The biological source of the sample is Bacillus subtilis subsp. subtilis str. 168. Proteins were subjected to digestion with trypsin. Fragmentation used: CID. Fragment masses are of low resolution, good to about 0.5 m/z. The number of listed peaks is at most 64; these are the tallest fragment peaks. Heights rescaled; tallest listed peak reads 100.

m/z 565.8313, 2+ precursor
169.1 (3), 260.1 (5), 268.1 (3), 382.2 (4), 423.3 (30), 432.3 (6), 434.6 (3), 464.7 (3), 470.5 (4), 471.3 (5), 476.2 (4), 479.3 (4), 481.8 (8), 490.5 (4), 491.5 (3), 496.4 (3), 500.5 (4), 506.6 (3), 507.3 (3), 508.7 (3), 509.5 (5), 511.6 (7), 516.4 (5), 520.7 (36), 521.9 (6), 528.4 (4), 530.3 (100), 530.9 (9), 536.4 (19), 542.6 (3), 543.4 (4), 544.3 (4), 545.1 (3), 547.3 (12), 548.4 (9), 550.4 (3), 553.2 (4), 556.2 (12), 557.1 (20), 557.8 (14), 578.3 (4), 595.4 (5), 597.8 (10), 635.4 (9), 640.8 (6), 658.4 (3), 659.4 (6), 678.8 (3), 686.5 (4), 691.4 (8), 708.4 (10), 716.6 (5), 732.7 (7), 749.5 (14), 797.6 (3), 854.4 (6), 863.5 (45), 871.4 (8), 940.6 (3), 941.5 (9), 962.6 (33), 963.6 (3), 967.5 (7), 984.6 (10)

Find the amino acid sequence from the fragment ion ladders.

The 2+ precursor at m/z 565.8313 corresponds to a neutral mass of 1129.648 Da.

We read the y series from the C-terminus, starting from water plus a proton (19.018):
y2 260.1: +241.1 = a gap consistent with K/Q + L/I
y3 423.3: +163.2 = Y
y4 536.4: +113.1 = L/I
y5 635.4: +99.0 = V
y6 749.5: +114.1 = N
y7 863.5: +114.0 = N
y8 962.6: +99.1 = V
Remaining mass between the last y ion and MH+: 168.1 = a gap consistent with A + P

The b-ion series, read from the N-terminus, with a start of 1.007 (one proton):
b2 169.1: +168.1 = a gap consistent with A + P
b3 268.1: +99.0 = V
b4 382.2: +114.1 = N
b5 496.4: +114.2 = N
b6 595.4: +99.0 = V
b7 708.4: +113.0 = L/I
b8 871.4: +163.0 = Y
b9 984.6: +113.2 = L/I
From the last b ion up to MH+ less water: 128.0 = K/Q

So far the sequence reads (168.1 Da)VNNVLYL(K/Q), with masses in place of the unread parts. L = Leu or Ile.

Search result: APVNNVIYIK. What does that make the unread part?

168.1 = AP (calculated 168.090)
The peptide's calculated mass is 1129.650 Da.

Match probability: 99%
Peak annotations: 169.1 is b2; 260.1 is y2; 268.1 is b3; 382.2 is b4; 423.3 is y3; 432.3 is y7²⁺; 479.3 is b5-NH3; 481.8 is y8²⁺; 496.4 is b5; 530.3 is y9²⁺; 536.4 is y4; 557.1 is p-H2O²⁺; 557.8 is p-NH3²⁺; 578.3 is b6-NH3; 595.4 is b6; 635.4 is y5; 691.4 is b7-NH3; 708.4 is b7; 749.5 is y6; 854.4 is b8-NH3; 863.5 is y7; 871.4 is b8; 962.6 is y8; 963.6 is y8 M+1; 967.5 is b9-NH3; 984.6 is b9